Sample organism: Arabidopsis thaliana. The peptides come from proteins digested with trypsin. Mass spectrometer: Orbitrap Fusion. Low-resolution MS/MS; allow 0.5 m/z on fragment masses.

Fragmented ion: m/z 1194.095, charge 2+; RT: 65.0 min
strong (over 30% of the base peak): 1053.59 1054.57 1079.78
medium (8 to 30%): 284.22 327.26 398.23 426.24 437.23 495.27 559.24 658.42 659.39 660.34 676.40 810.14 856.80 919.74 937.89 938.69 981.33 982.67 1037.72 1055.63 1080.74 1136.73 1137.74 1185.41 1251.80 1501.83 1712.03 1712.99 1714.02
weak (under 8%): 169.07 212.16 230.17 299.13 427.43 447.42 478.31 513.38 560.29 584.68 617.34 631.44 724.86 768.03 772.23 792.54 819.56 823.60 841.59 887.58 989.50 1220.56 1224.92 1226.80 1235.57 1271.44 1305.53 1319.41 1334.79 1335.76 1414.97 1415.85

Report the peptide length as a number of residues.
Length: 21 residues.

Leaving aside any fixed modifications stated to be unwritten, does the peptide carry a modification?
Nope.

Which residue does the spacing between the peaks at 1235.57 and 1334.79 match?
Here the gap is 99.22, a match for valine (V) with its residue mass of 99.07.

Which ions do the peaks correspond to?
617.34 -> y5 | 1053.59 -> y9 | 1251.80 -> y11 +VV | 1501.83 -> y13 +SY | 1712.03 -> y15 +PI | 856.80 -> y15++ | 1079.78 -> y19++ | 230.17 -> b2 +DN | 327.26 -> b3 +P | 426.24 -> b4 +V | 513.38 -> b5 +S | 676.40 -> b6 +Y | 1235.57 -> b11 | 1334.79 -> b12 +V | 841.59 -> y7-H2O | 212.16 -> b2-H2O | 495.27 -> b5-H2O | 658.42 -> b6-H2O | 299.13 -> a3 | 398.23 -> a4 | 1136.73 -> b10 or y20++ | 1185.41 -> parent-H2O++ | 427.43 -> b4 M+1 | 1054.57 -> y9 M+1 | 1335.76 -> b12 M+1 | 1712.99 -> y15 M+1

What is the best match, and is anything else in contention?
DNPVSYPISYVVPPNKPEEDK, very high

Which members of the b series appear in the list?
b2, b3, b4, b5, b6, b11 and b12.

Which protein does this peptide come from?
Tripeptidyl-peptidase 2 (TPP2, F4JVN6), residues 1108 to 1128 (shared; other genes: 3).